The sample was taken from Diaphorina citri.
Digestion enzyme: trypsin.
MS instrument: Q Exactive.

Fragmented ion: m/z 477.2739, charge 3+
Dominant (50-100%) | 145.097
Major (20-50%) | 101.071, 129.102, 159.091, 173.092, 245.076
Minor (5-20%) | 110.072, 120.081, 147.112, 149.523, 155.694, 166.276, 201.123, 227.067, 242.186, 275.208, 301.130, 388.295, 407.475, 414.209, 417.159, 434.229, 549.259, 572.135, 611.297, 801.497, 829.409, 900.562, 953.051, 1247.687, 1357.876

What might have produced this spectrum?
TAEDIVNWLLKK (99%)

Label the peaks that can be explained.
145.10 a2, 173.09 b2, 129.10 y1-H2O, 245.08 ED internal, 159.09 imm. W, 900.56 y7, 275.21 y2, 147.11 y1, 801.50 y6, 417.16 b4, 242.19 LK internal, 301.13 NW internal, 611.30 b6-H2O, 227.07 ED-H2O internal, 388.30 y3

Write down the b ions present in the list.
b2 and b4.